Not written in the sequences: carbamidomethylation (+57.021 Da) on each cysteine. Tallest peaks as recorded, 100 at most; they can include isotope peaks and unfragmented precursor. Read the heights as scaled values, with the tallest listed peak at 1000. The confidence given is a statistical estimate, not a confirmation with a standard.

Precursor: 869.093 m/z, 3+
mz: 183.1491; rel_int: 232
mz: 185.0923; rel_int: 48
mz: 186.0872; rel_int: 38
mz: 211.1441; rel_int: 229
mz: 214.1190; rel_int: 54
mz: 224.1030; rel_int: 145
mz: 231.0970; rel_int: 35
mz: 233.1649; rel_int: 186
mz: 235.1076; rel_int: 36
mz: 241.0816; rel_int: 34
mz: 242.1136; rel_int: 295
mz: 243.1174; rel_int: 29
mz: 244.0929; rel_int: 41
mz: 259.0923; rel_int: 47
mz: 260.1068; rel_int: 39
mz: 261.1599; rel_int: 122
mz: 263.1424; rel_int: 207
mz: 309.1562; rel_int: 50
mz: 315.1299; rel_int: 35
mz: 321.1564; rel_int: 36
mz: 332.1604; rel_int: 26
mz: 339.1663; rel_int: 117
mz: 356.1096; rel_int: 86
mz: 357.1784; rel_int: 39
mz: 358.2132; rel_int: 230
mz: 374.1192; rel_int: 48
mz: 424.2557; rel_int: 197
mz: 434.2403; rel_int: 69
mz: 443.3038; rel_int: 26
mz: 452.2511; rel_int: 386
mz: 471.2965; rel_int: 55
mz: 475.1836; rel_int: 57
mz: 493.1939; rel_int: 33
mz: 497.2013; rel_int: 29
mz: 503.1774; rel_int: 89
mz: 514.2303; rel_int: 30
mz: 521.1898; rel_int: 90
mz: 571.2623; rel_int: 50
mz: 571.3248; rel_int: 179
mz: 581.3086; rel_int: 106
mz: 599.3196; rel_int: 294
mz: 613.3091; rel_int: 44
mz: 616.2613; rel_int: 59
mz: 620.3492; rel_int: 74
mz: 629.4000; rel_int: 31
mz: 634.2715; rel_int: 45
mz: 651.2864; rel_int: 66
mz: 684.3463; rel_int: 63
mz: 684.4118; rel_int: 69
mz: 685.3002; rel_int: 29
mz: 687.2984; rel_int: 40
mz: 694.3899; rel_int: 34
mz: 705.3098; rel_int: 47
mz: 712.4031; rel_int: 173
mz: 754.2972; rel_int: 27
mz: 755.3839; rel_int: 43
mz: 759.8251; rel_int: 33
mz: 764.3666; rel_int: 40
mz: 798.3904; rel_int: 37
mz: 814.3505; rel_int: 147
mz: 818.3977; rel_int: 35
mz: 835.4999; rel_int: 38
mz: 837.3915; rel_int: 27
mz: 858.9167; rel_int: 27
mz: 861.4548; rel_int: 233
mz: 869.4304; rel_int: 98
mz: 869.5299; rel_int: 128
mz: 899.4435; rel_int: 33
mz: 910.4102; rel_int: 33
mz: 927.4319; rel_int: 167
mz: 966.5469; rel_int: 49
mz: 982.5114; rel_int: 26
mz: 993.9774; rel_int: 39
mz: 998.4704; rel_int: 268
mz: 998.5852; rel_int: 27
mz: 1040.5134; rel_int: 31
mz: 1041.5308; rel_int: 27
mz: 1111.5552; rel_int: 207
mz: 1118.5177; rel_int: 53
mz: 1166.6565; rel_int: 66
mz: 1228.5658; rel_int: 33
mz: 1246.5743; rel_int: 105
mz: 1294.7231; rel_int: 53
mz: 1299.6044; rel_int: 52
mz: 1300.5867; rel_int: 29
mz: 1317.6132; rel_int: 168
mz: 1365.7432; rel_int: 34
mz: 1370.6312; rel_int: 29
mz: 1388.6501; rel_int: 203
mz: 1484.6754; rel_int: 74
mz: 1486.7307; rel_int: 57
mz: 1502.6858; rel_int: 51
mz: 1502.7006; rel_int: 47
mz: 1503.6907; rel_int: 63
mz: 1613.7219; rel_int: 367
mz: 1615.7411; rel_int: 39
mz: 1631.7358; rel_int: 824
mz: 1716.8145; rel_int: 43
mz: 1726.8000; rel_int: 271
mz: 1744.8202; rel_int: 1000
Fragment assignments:
- b15, 1744.8202
- b14, 1631.7358
- int PGSPI, 452.2511
- b14-H2O, 1613.7219
- int PGS, 242.1136
- int PGSPIF, 599.3196
- b15-H2O, 1726.8000
- y8, 861.4548
- int IP-CO, 183.1491
- int PIF, 358.2132
- int IP, 211.1441
- y2, 263.1424
- b12, 1388.6501
- int FI-CO, 233.1649
- b11, 1317.6132
- int PGS-H2O, 224.1030
- int FI, 261.1599
- int PGSP, 339.1663
- b10, 1246.5743
- b4, 521.1898
- b4-H2O, 503.1774
- b3-H2O, 356.1096
- b13-H2O, 1484.6754
- y5, 620.3492
- b13 13C, 1503.6907
- b5-H2O, 616.2613
- int PIFI, 471.2965
- b9, 1118.5177
- b11-H2O, 1299.6044
- b13, 1502.6858
- int SP, 185.0923
- b3, 374.1192
- b6, 705.3098
- b2, 259.0923
- b5, 634.2715
- a15, 1716.8145
- int NE, 244.0929
- b6-H2O, 687.2984
- int NEI, 357.1784
- int AN, 186.0872
- int ANE, 315.1299
- b7, 818.3977
- a2, 231.0970
- b2-H2O, 241.0816
- a4, 493.1939
- b10-H2O, 1228.5658
- int PGS 13C, 243.1174
- b11-NH3, 1300.5867
- b12-H2O, 1370.6312
Peptide call: EEDFIALYHQAANEIPGSPIFIM [99%]
Formula: C120H177N27O36S; Monoisotopic mass: 2604.2570 Da; Explained intensity: 68%; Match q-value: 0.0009; From protein: Acetyl-CoA carboxylase (ACC1, Q00955); Residues: 268-290; Precursor neutral mass: 2604.257 Da; Termini: one end was not made by the enzyme

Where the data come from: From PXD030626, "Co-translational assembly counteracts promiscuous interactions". Sample source (organism): Saccharomyces cerevisiae. Experimental condition: material: affinity pull-down eluate. Proteins were proteolysed with trypsin. Tandem mass spectra were obtained on Orbitrap Fusion Lumos. Charge deconvolution was applied to those fragments whose charge was readable.